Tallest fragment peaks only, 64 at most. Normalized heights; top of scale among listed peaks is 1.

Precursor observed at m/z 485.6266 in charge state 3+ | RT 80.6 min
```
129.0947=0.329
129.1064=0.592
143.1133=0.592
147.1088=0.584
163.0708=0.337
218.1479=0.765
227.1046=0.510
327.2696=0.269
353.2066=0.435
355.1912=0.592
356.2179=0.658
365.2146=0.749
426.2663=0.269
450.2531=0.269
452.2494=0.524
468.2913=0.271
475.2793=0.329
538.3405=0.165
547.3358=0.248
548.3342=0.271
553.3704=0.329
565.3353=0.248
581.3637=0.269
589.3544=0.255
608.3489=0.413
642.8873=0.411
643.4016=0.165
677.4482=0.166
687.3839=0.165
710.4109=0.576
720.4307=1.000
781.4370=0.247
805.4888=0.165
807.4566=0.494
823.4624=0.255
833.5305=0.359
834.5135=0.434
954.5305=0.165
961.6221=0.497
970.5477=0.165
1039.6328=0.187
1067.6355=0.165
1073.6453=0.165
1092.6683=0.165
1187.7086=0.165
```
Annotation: 218.1479 [y2 +AK] | 720.4307 [y6] | 961.6221 [y8 +KL] | 1187.7086 [y10 +PE] | 642.8873 [y11^2 +P] | 365.2146 [b4] | 1073.6453 [b10-17] | 356.2179 [internal LLE] | 452.2494 [internal PPEK] | 565.3353 [internal PPEKL] | 581.3637 [internal PEKLL] | 710.4109 [internal PEKLLE]
ID: VAPPEKLLELFAK
ID confidence: 0.99
PTMs: none
Elemental formula: C70H115N15O18
Precursor mass error: +2.4 ppm
Explained intensity: 37%
Backbone bonds with an ion: 6 of 12
Observed mass: 1453.858 Da

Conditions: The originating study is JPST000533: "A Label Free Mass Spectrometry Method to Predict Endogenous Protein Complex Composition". The biological source of the sample is Arabidopsis thaliana. The sample was digested using trypsin.